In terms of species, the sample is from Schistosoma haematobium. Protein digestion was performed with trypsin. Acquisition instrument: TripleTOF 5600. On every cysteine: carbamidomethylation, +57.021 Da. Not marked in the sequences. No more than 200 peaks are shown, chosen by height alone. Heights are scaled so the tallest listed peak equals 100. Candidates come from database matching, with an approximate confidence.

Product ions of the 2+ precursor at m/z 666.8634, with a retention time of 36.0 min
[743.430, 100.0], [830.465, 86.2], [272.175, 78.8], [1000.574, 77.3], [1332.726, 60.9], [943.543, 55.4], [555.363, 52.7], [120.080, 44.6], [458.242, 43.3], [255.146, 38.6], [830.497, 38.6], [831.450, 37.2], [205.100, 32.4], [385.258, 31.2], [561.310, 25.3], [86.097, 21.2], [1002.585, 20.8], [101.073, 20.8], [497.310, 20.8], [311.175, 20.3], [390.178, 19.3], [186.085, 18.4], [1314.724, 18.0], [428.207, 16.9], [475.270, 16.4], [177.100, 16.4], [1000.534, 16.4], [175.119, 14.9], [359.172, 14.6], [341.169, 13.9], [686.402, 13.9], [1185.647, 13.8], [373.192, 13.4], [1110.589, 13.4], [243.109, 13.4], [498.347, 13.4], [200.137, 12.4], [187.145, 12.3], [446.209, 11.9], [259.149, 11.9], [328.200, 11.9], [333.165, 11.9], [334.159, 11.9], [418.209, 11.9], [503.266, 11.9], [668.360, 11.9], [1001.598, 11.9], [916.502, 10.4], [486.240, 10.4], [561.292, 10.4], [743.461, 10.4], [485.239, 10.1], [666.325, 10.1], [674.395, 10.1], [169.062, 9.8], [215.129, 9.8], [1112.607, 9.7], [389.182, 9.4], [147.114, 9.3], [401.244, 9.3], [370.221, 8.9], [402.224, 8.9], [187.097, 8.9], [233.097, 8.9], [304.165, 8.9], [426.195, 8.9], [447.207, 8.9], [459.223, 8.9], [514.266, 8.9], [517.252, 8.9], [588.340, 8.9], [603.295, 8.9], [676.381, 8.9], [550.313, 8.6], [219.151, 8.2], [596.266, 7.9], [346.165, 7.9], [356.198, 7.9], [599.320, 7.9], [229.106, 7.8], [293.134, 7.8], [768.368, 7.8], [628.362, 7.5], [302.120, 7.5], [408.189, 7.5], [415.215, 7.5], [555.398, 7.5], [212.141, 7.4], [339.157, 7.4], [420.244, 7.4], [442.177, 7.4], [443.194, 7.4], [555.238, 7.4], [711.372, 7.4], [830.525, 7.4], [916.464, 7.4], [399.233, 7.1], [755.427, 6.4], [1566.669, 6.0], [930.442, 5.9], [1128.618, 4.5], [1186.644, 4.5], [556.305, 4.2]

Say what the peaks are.
743.43  y7
830.47  y8
272.18  y2
1000.57  y10
943.54  y9
555.36  y5
120.08  F immonium
255.15  y2-NH3
205.10  b2
385.26  y3
86.10  L/I immonium
101.07  Q immonium
390.18  b4
475.27  a5
177.10  a2
175.12  y1
686.40  y6
1185.65  y12
1110.59  y11-H2O
243.11  int(GQG)
498.35  y4
503.27  b5
486.24  b5-NH3
356.20  int(GQGL)
930.44  b10-H2O
1128.62  y11
1186.64  y12 iso1
556.31  y11-NH3++

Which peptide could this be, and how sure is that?
- FGQGLSGMGLIPR (confidence 99%)